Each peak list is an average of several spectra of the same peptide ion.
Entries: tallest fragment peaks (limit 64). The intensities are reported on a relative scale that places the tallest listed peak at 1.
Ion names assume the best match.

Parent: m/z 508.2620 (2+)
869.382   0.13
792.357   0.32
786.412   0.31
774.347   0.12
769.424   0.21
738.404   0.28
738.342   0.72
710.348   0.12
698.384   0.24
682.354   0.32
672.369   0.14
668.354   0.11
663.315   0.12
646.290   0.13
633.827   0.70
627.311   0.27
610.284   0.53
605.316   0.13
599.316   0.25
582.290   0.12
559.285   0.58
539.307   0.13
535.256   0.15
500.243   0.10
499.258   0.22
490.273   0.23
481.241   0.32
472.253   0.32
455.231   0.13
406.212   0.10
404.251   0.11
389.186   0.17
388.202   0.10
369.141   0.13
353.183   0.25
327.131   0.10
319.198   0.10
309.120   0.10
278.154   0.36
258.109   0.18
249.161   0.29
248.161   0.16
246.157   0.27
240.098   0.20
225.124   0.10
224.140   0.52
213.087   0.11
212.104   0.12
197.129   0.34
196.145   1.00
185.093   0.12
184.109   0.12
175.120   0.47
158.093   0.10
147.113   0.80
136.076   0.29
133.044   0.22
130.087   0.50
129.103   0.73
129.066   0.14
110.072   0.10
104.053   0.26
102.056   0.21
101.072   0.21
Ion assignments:
  175.120 y1 +R
  246.157 y2 +A
  472.253 y4 +PE
  559.285 y5 +S
  672.369 y6 +I
  786.412 y7 +N
  158.093 y1-NH3
  455.231 y4-NH3
  212.104 b2-H2O
  213.087 b2-NH3
  327.131 b3-NH3
  101.072 a1
  499.258 prec-H2O^2
  102.056 imm(E)
Sequence: QTNISPEAR
Probability: 99%
Calculated monoisotopic mass: 1014.5094 Da; Bond coverage: 6 of 8; Protein match: Uncharacterized HTH-type transcriptional regulator YcjW (ycjW, P77615); Protein's organism: Escherichia coli

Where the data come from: This one is from Escherichia coli. Fragmentation by HCD.